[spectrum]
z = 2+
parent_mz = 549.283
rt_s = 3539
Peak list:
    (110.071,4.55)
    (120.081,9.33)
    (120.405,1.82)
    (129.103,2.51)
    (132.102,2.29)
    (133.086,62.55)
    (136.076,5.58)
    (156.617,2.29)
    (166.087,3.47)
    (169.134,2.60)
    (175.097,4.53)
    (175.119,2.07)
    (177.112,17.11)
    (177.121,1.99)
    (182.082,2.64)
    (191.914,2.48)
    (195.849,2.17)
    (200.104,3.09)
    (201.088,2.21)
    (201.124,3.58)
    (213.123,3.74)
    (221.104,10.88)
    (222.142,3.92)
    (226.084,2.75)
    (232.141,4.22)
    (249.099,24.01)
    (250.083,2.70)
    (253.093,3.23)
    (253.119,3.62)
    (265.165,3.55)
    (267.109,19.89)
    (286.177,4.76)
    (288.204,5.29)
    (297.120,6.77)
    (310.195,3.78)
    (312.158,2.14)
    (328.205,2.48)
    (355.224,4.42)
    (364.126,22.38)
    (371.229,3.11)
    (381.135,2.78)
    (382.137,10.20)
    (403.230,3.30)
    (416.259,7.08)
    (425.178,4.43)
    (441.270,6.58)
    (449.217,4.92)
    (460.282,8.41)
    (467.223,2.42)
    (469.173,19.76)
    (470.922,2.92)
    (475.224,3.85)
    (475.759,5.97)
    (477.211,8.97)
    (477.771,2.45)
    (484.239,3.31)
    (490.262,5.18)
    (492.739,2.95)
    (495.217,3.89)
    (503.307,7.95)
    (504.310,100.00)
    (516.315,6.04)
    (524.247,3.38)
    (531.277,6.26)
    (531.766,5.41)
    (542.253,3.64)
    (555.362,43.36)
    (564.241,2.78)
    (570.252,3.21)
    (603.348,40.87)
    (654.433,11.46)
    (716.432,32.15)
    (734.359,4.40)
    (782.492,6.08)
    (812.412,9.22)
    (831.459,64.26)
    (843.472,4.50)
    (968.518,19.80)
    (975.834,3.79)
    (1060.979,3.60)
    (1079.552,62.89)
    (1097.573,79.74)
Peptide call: EHDISLDRI (confidence 99%)
Mods: none | Chemical formula: C46H76N14O17 | Backbone bonds with an ion: 8 of 8 | Protein: Symplekin (SYMPK, Q92797) | Taxon: Homo sapiens
Fragment assignments: 132.102 = y1, 288.204 = y2, 403.230 = y3, 516.315 = y4, 603.348 = y5, 716.432 = y6, 831.459 = y7, 968.518 = y8, 267.109 = b2, 382.137 = b3, 495.217 = b4, 475.759 = y8-18(2+), 249.099 = b2-18, 364.126 = b3-18, 477.211 = b4-18, 564.241 = b5-18, 475.224 = b8-17(2+), 467.223 = a4, 110.071 = H immonium

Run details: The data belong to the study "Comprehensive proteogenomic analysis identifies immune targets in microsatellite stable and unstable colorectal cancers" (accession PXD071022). The sample is from Homo sapiens. The sample: material: primary tumor tissue (colon); clinical group: colorectal adenocarcinoma; extract: HLA class I peptides (W6/32 immunoprecipitation). Was there a digestion step? No, the peptides were measured without protease treatment. Note that the instrument was Orbitrap Ascend.